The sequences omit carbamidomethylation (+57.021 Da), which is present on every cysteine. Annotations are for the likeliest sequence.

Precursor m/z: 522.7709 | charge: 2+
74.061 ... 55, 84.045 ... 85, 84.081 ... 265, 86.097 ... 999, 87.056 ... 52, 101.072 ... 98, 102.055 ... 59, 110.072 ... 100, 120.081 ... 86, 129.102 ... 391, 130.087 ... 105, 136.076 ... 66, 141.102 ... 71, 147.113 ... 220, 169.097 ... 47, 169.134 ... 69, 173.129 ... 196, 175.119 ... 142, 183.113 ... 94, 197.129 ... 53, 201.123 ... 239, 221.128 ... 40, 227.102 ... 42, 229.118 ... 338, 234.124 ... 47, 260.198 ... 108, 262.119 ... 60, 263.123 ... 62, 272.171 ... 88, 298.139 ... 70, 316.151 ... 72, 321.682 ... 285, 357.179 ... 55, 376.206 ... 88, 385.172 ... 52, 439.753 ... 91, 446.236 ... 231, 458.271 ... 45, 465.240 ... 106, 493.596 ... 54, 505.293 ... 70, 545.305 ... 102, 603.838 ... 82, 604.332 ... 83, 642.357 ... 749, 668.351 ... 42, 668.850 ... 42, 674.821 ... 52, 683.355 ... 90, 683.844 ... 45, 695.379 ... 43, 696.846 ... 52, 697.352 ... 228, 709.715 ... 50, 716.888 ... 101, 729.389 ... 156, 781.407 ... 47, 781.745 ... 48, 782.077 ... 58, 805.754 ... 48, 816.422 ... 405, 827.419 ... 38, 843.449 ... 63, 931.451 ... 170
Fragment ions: y1 175.119, y2 272.171, y4 446.236, y5 545.305, y6 642.357, y6++ 321.682, y7 729.389, y8 816.422, y9 931.451, b2 229.118, b3 316.151, b3-H2O 298.139, b4-H2O 385.172, a2 201.123, internal-PV-CO 169.134, internal-PV 197.129, immonium L/I 86.097
Suggested sequence: LDSSPVSSPR
Probability correct: 0.99
Could also be: n/a
Modifications: none | Share of listed intensity explained: 51% | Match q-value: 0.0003 | Precursor neutral mass: 1043.527 Da

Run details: The sample is from Homo sapiens. Recorded for this sample: material: anti-Flag immunoprecipitate from whole-cell lysate; extract: Flag affinity pull-down, SDS-PAGE gel bands. The enzyme used for digestion was trypsin. Instrument: Q Exactive HF; fragmentation: HCD.